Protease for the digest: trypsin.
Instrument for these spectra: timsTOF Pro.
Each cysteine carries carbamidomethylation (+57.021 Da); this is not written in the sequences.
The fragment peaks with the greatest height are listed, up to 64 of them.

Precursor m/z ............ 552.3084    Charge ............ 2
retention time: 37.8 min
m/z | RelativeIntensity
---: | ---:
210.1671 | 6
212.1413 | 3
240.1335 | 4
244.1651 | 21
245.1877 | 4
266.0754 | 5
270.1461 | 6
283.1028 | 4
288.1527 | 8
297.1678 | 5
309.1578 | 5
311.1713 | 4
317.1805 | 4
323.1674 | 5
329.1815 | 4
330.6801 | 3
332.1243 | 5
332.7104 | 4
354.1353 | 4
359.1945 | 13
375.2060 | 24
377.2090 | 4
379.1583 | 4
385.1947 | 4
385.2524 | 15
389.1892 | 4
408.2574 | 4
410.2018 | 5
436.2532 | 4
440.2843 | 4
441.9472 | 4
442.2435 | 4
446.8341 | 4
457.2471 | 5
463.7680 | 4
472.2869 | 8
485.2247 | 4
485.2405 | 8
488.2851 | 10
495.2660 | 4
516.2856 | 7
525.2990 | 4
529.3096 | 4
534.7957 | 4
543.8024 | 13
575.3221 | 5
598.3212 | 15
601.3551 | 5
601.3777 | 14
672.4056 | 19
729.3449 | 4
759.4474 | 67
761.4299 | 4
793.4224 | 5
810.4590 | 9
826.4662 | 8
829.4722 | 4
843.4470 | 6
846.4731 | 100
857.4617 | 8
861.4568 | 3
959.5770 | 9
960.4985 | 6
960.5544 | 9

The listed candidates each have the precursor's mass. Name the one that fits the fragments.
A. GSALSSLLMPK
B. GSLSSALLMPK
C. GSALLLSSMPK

Answer: B
How many b and y ions match? 6 for A, 8 for B and 4 for C.

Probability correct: 0.99
Labelled peaks: b3-H2O = 240.1335, y2 = 244.1651, SLS-H2O internal = 270.1461, SLS internal = 288.1527, LSSA internal = 359.1945, y3 = 375.2060, b6-H2O = 485.2405, y4 = 488.2851, prec-NH3++ = 543.8024, b7-H2O = 598.3212, y5 = 601.3777, y6 = 672.4056, y7 = 759.4474, y8 = 846.4731, y9 = 959.5770